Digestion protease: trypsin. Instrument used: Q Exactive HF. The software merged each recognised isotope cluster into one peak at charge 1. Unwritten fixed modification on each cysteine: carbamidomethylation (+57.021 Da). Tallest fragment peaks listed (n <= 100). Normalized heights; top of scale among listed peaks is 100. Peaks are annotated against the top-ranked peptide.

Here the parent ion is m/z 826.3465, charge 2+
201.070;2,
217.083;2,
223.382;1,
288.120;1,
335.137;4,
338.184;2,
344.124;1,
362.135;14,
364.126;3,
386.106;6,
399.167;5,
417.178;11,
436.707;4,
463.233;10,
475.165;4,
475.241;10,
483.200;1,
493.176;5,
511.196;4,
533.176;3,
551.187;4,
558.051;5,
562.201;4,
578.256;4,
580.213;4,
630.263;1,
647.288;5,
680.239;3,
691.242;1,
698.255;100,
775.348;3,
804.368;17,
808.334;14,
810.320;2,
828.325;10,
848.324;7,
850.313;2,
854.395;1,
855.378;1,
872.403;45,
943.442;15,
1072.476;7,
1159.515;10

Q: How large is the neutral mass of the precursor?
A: The calculation (m/z − 1.00728) × 2 returns 1650.678 Da.

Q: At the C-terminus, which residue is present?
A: R, arginine.

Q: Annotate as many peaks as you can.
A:
y2: 338.184
y3: 475.241
y5: 647.288
y6: 775.348
y7: 872.403
y7++: 436.707
y8: 943.442
y9: 1072.476
y10: 1159.515
b3: 362.135
b4: 493.176
b5: 580.213
y5-NH3: 630.263
y7-H2O: 854.395
y7-NH3: 855.378
b3-H2O: 344.124
b4-H2O: 475.165
b5-H2O: 562.201
b6-H2O: 691.242
internal SEA: 288.120

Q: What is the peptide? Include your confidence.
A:
#1 [Gln->pyro-Glu]-QYSMSEAPQGDHYR | confident, 99%

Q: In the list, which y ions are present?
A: y2, y3, y5, y6, y7, y8, y9 and y10.

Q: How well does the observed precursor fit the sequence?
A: +3.1 ppm, based on a calculated m/z of 826.3439.

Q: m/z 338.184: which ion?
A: Peak m/z 338.184 -> y2: the last 2 residues (YR), charge 1+.

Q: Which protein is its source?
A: nitric oxide dioxygenase (BJF96_g9975, A0A2J8EPV9), residues 242 to 255 (shared; other genes: 1).